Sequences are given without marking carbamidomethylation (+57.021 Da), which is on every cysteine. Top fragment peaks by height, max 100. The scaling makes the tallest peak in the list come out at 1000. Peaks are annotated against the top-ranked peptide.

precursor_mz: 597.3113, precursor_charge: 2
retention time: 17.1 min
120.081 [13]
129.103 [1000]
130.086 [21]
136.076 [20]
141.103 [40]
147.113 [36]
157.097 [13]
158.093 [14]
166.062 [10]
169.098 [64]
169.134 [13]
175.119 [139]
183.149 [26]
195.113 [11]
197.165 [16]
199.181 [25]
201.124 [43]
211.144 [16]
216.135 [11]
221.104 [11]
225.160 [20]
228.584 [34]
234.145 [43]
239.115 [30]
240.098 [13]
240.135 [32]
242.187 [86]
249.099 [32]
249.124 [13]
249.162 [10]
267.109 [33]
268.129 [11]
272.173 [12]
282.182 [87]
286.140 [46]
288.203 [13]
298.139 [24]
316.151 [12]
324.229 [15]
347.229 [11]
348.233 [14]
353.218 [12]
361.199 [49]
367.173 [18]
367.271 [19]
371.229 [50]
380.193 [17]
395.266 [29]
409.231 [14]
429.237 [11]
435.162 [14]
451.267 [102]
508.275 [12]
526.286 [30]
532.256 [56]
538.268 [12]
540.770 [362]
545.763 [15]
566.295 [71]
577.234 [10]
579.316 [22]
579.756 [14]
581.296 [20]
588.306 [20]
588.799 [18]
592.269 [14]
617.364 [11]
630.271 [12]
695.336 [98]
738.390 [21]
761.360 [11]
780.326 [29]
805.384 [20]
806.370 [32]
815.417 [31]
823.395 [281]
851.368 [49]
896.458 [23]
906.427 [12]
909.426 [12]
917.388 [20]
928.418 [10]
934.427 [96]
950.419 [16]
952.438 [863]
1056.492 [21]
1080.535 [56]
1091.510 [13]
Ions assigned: 952.44 = y(7), 540.77 = y(8)²⁺, 823.40 = y(6), 175.12 = y(1), 451.27 = y(3), 695.34 = y(5), 934.43 = y(7)-H2O, 242.19 = b(2), 566.30 = y(4), 532.26 = y(8)-NH3²⁺, 1080.54 = y(8), 371.23 = b(3), 806.37 = y(6)-NH3, 588.31 = p-H2O²⁺, 136.08 = immonium Y, 225.16 = b(2)-NH3, 805.38 = y(6)-H2O, 588.80 = p-NH3²⁺, 158.09 = y(1)-NH3, 288.20 = y(2), 353.22 = b(3)-H2O, 906.43 = b(7)
Candidates, best first:
  IKEQEDYIR [high, 99%]
Chemical formula: C52H84N14O18
Calculated mass: 1192.6088 Da
Cleavages seen: 8 of 8
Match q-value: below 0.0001
Observed mass: 1192.608 Da

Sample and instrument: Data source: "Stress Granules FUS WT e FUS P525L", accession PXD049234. This one is from Homo sapiens. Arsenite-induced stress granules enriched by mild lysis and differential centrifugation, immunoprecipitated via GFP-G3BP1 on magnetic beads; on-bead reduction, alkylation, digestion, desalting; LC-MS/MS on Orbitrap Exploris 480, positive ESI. Recorded for this sample: material: stress granule immunoprecipitate; genotype: FUS P525L; treatment: anti-GFP pull-down (GFP-G3BP1); stress: sodium arsenite 0.5 mM. The protein sample was treated with trypsin for digestion. Recorded with HCD fragmentation (instrument: Orbitrap Exploris 480).